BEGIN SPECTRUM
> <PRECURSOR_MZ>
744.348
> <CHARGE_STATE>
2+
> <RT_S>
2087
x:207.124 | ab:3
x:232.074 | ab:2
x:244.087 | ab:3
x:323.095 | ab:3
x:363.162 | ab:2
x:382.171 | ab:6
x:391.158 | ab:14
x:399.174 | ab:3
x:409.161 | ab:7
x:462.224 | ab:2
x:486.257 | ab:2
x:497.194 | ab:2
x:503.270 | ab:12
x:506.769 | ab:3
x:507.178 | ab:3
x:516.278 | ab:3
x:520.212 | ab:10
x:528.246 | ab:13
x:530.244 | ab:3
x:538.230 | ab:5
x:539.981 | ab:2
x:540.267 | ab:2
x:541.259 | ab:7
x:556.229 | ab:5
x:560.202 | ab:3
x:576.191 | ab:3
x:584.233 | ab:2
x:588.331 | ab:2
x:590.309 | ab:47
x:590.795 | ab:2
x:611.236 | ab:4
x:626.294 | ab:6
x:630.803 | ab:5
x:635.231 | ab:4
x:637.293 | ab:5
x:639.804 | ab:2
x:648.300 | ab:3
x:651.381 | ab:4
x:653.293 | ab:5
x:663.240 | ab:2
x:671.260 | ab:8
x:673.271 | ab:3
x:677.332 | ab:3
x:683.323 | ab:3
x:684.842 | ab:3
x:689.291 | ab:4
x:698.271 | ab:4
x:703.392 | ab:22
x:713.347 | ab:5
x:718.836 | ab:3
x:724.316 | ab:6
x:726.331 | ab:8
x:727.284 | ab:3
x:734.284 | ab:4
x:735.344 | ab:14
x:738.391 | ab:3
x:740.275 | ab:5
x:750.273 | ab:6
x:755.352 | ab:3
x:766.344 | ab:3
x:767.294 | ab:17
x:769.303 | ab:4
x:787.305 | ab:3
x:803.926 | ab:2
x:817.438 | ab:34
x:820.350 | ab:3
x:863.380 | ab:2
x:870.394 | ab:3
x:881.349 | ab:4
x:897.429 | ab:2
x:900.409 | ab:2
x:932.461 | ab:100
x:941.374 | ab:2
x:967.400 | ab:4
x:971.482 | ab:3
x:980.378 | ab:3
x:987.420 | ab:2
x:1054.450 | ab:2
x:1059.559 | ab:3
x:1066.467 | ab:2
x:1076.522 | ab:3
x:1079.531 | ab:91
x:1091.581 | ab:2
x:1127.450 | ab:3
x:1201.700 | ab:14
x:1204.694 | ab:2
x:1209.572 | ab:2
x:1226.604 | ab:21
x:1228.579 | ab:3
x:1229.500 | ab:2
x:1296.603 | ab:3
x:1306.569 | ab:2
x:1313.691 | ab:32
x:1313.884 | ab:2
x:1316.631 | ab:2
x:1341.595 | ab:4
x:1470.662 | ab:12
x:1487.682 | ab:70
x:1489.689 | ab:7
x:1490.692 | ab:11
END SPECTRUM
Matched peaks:
| m/z | ion |
|---|---|
| 503.270 | y4 |
| 590.309 | y5 |
| 703.392 | y6 |
| 817.438 | y7 |
| 932.461 | y8 |
| 1079.531 | y9 |
| 540.267 | y9²⁺ |
| 1226.604 | y10 |
| 409.161 | b4 |
| 556.229 | b5 |
| 671.260 | b6 |
| 1341.595 | b12 |
| 486.257 | y4-NH3 |
| 1209.572 | y10-NH3 |
| 1296.603 | y11-NH3 |
| 244.087 | b3-H2O |
| 391.158 | b4-H2O |
| 538.230 | b5-H2O |
| 767.294 | b7-H2O |
| 881.349 | b8-NH3 |
| 967.400 | b9-H2O |
| 735.344 | parent-H2O²⁺ |
| 1487.682 | parent |
| 382.171 | internal-SFF |
Call: SSSFFDNISNELK, 99%
Mods: none
Chemical formula: C65H98N16O24
Theoretical neutral mass: 1486.6940 Da
Share of listed intensity explained: 61%
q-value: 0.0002
From protein: Uncharacterized protein (PDIGIT_LOCUS4082, A0A9W4U9V1)
Protein positions: 487-499
Measured neutral mass: 1486.681 Da
Order not shown by the fragments: N10-L12

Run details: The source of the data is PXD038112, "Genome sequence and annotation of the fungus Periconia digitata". The biological source of the sample is Periconia digitata. Sample conditions: strain: Y3 (CNCM I-4278); material: mycelium. The digesting enzyme was trypsin. What were the spectra measured on? timsTOF Pro.